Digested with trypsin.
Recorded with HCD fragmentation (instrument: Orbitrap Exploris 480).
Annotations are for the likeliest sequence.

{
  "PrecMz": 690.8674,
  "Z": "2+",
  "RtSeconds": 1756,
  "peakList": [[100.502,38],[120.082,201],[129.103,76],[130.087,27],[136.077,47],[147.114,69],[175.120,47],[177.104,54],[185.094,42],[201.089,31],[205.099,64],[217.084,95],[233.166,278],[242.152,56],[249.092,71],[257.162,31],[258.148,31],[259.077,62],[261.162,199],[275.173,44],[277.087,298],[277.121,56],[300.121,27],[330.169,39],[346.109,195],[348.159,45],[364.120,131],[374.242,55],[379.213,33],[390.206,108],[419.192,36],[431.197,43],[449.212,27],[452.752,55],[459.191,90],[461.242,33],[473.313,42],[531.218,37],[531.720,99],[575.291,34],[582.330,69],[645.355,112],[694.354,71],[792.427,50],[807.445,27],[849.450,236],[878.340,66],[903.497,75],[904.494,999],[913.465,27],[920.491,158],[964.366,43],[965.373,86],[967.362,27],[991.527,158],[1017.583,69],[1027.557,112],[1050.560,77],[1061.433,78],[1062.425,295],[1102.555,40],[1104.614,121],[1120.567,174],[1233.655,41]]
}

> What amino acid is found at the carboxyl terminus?
That is lysine (K).

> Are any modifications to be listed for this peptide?
No, none to report.

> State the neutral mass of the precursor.
The m/z less the proton mass (1.00728), all multiplied by 2, is 1379.720 Da.

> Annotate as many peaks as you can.
a2 233.166
y8 849.450
F immonium 120.082
b2 261.162
y11 1120.567
y9 920.491
y10 991.527
y6 645.355
b3 390.206
y1-H2O 129.103
y1 147.114
y3 374.242
y7 792.427
internal FEA 348.159
y2 275.173
y4 473.313
y11-H2O 1102.555
internal FEAA 419.192
b4 461.242
y2-H2O 257.162
y2-NH3 258.148
y1-NH3 130.087

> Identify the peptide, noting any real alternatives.
LFEAAGFGDVVQK
Est. probability: 99%
Likely interfering peptide: M(+15.99)ESIPISVEGFR, 2+, precursor 690.85. Ions: y1 175.120, b2 277.087, b3 364.120, y3 379.213, y6 694.354, y7 807.445, y8 904.494, y9 1017.583, y10 1104.614, y11 1233.655